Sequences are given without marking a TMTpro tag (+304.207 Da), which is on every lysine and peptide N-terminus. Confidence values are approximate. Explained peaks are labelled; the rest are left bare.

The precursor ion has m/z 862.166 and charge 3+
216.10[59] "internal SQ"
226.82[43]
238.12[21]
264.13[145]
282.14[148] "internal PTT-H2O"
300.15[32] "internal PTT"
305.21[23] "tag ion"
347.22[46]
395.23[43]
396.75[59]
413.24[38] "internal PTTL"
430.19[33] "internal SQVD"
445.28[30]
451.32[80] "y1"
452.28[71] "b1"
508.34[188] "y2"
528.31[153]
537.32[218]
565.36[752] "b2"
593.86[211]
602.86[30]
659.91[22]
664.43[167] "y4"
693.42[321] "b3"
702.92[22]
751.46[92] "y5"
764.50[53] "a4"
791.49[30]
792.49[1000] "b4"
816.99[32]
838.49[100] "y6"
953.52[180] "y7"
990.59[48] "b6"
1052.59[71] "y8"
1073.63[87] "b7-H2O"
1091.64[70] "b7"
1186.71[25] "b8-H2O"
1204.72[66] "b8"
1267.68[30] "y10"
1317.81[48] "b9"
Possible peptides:
1. FIQVPTTLLSQVDSSVGGK | near certain, 99%
Modifications: only the fixed ones; Molecular formula: C104[13C]14H196N24[15N]4O35; Monoisotopic mass: 2583.4769 Da

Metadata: The proteins underwent trypsin digestion. Acquisition instrument: Orbitrap Fusion Lumos.